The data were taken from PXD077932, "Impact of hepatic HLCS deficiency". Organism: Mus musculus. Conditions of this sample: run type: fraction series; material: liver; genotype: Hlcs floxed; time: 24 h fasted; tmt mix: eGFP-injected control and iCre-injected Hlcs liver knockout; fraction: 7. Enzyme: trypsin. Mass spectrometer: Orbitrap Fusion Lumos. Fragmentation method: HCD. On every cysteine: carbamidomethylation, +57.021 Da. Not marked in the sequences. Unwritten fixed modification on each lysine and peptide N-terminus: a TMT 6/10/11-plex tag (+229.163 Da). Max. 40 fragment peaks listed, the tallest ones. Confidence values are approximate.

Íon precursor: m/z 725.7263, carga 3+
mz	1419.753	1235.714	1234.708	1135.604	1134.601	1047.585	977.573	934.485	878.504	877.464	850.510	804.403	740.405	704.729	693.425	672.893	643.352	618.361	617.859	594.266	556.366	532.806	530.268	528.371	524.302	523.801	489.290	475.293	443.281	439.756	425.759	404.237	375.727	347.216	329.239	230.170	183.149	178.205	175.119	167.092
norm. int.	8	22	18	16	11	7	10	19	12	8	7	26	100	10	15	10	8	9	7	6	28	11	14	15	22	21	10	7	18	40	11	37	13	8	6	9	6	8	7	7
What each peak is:
y1 +R 175.119
y6 594.266
y8 +PI 804.403
b1 +V 329.239
b2 +N 443.281
b3 +I 556.366
b4 +H 693.425
b4²⁺ 347.216
b5²⁺ +G 375.727
b6²⁺ +G 404.237
b7 +A 878.504
b7²⁺ 439.756
b8 +V 977.573
b8²⁺ 489.290
b9²⁺ +S 532.806
b11 +LG 1234.708
b11²⁺ 617.859
y6-CH4SO 530.268
y7-CH4SO 643.352
y8-CH4SO 740.405
y9-CH4SO 877.464
y10-CH4SO 934.485
y12-CH4SO 1134.601
b9-NH3 1047.585
b9-H2O²⁺ 523.801
a3 528.371
a7 850.510
intact tag 230.170
b9-H2O²⁺ M+1 524.302
b11²⁺ M+1 618.361
b11 M+1 1235.714
Best candidate: VNIHGGAVSLGHPIGM(ox)SGAR
Chance of being right: 99%
Precursor error: -0.5 ppm | Explained intensity: 87% | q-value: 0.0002 | Source protein: Acetyl-CoA acetyltransferase, mitochondrial (Acat1, Q8QZT1) | Protein positions: 371-390 | Observed mass: 2174.157 Da | Order not shown by the fragments: L10-G11, P13-I14, G15-A19